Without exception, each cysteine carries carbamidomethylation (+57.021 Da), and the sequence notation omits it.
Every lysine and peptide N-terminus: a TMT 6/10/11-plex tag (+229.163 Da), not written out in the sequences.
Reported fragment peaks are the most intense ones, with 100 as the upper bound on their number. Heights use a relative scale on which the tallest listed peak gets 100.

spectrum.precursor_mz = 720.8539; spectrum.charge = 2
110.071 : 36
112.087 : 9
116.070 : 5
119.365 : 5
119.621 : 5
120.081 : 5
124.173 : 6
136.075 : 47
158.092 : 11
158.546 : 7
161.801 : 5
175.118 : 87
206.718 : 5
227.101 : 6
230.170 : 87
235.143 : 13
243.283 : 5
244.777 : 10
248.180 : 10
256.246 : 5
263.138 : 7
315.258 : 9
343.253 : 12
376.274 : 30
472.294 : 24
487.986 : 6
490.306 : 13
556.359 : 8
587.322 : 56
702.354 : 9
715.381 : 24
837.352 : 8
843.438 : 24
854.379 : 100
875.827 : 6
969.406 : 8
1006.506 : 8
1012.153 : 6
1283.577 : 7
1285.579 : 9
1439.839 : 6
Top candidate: IEN[Deamidated]QQYMER
Certainty: 99%
Other possibilities: nothing close
Mods: deamidation on N3; Elemental formula: C58[13C]4H98N15[15N]O21S; Explained intensity: 69%; Cleavages seen: 7 of 8; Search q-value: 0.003; Protein's organism: Chlamydomonas reinhardtii; Order taken from the database: M7-E8
Annotated peaks:
* 112.087 = immonium R-NH3
* 136.075 = immonium Y
* 158.092 = y1-NH3
* 175.118 = y1
* 230.170 = intact tag
* 315.258 = a1
* 343.253 = b1
* 472.294 = b2
* 587.322 = b3
* 715.381 = b4
* 837.352 = y6-NH3
* 843.438 = b5
* 854.379 = y6
* 969.406 = y7
* 1006.506 = b6

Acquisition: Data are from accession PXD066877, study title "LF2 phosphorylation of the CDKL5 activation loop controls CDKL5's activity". In terms of species, the sample is from Chlamydomonas reinhardtii. The sample: method: TMT 6-plex, Q Exactive Plus. The digest was prepared with trypsin. Fragmented using HCD.